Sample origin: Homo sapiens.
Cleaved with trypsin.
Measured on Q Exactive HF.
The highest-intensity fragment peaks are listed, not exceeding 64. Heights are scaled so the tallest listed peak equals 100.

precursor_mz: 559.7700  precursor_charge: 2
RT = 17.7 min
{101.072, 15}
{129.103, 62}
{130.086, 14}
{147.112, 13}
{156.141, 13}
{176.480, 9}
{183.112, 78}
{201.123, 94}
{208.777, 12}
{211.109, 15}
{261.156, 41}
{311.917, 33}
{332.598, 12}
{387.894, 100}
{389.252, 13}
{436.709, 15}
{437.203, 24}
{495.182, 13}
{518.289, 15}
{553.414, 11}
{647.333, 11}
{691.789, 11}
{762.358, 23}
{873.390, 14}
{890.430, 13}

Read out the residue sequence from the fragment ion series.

With a charge of 2+, the precursor at m/z 559.7700 amounts to 1117.525 Da as a neutral molecule.

Stepping through the y ions from the C-terminus, beginning from water plus a proton (19.018):
y1 147.112: +128.094 = K
y2 261.156: +114.044 = N
y3 389.252: +128.096 = K
y4 518.289: +129.037 = E
y5 647.333: +129.044 = E
y6 762.358: +115.025 = D
y7 890.430: +128.072 = Q
Step from the final y ion to the whole peptide (MH+): 228.10 = a gap consistent with D + L/I, or E + V, or M + P, or N + N

Together the steps give [228.10]QDEEKNK, with each open stretch written as its mass.

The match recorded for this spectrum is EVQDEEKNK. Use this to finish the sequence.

228.10: EV, 228.111 by calculation
Whole peptide: calculated 1117.525 Da, measured 1117.525.

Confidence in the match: high
Interpreted peaks:
- y1, 147.112
- y2, 261.156
- y3, 389.252
- y4, 518.289
- y5, 647.333
- y6, 762.358
- y7, 890.430
- y1-18, 129.103
- y1-17, 130.086
- y7-17, 873.390
- y7-18^2, 436.709
- y7-17^2, 437.203
- b2-18, 211.109
- a2, 201.123
- immonium Q, 101.072